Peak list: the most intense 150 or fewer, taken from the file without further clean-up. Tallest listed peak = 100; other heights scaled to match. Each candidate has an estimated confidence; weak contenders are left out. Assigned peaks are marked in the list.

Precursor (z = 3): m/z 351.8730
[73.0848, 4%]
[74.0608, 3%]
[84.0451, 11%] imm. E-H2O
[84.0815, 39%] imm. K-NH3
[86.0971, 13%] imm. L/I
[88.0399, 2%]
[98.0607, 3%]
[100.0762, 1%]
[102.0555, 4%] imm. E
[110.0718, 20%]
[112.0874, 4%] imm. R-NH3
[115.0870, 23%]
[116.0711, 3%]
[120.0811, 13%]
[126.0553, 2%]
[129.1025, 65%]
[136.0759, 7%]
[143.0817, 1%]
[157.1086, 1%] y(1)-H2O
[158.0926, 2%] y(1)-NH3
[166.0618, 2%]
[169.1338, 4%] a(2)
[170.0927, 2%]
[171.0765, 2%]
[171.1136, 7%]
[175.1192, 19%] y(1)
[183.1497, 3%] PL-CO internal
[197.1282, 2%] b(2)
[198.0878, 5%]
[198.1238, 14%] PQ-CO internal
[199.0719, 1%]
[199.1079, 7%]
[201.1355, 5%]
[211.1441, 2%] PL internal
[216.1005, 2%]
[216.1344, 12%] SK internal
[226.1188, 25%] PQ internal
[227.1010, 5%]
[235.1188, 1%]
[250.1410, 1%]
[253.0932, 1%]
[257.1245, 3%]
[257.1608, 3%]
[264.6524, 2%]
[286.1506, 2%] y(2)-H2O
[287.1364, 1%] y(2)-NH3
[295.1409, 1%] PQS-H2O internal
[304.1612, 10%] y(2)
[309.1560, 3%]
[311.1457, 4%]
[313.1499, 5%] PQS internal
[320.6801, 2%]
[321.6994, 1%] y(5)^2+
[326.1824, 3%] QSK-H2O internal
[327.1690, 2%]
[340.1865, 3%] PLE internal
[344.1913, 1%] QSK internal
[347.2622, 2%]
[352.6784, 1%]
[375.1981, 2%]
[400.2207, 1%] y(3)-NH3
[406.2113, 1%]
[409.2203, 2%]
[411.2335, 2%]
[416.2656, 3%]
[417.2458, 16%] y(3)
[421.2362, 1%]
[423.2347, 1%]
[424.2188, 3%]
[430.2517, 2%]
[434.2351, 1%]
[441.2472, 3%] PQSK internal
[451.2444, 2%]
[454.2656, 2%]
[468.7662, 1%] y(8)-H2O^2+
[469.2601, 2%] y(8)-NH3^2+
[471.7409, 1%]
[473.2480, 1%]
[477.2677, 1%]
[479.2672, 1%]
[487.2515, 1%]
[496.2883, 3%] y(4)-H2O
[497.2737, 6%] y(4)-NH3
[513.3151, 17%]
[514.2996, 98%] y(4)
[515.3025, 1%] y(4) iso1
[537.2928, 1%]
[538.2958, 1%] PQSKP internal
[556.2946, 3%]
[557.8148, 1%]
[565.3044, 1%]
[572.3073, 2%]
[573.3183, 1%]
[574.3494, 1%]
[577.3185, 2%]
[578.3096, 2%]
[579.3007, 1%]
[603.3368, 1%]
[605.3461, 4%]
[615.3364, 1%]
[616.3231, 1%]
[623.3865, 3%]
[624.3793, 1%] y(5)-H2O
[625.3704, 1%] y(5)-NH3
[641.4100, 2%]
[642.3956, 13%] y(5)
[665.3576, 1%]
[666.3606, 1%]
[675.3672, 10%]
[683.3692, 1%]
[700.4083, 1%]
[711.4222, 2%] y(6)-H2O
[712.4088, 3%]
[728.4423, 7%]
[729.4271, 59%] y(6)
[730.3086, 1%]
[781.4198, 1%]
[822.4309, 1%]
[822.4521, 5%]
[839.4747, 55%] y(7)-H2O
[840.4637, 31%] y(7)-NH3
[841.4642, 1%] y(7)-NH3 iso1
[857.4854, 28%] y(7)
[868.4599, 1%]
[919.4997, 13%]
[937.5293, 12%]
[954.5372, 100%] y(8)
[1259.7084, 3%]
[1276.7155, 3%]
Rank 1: VPQSKPLER, 99%
Molecular formula: C46H80N14O14
Calculated monoisotopic mass: 1052.5978 Da
Precursor mass error: -0.6 ppm
Organism: Homo sapiens
Neutral mass: 1052.597 Da

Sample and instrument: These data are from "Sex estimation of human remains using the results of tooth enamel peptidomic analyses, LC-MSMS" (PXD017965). The sample analysed here came from Homo sapiens. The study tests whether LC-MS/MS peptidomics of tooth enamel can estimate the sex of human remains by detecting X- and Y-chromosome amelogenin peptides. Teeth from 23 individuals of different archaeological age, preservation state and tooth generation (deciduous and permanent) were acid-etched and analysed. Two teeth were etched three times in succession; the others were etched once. The peptides were not produced by a protease digestion step. These spectra were measured on Q Exactive.